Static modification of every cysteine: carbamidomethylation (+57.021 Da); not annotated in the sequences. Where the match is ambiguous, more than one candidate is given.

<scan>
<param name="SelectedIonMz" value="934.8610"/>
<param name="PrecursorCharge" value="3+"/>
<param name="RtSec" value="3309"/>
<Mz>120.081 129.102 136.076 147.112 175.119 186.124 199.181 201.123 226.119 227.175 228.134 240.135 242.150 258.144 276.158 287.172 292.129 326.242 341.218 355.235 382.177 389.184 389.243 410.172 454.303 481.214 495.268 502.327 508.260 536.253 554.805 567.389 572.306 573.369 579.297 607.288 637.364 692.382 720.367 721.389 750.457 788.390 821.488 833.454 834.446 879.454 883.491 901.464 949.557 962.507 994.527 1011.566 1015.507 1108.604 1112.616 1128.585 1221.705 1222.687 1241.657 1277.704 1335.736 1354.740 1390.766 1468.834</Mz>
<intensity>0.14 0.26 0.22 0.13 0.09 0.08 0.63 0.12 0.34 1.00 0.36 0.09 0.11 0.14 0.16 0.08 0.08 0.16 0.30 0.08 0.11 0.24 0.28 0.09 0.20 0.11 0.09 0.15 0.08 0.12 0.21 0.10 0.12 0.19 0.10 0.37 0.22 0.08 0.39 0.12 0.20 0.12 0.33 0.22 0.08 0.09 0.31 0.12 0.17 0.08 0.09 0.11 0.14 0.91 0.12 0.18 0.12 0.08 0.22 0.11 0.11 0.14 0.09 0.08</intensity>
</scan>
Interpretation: ILVQLGETGKVTDINLPQYFAIIEK
Assignment confidence: confident
Modified residues: none
Theoretical neutral mass: 2801.5579 Da
Mass error: +1.2 ppm
Intensity explained: 67%
Bond coverage: 15 of 24
Annotation: 227.18 b2, 1108.60 y9, 199.18 a2, 607.29 internal-PQYFA, 228.13 internal-VQ, 226.12 internal-PQ, 883.49 y7, 341.22 internal-LVQ, 389.24 y3, 129.10 y1-H2O, 389.18 internal-PQY, 136.08 immonium Y, 554.81 y9 2+, 454.30 b4, 573.37 y5, 326.24 b3, 276.16 y2, 502.33 y4, 120.08 immonium F, 258.14 y2-H2O, 1354.74 b13, 147.11 y1, 536.25 internal-PQYF, 1221.71 y10, 201.12 internal-VT, 382.18 internal-YFA, 242.15 internal-QL, 1011.57 y8, 1335.74 y11, 567.39 b5, 994.53 y8-NH3, 292.13 internal-QY, 186.12 internal-GK, 1222.69 b12-NH3, 287.17 internal-TGK

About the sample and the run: Conditions of this sample: run type: standard. Ion dissociation was performed by HCD. The sample consists of synthetic peptides.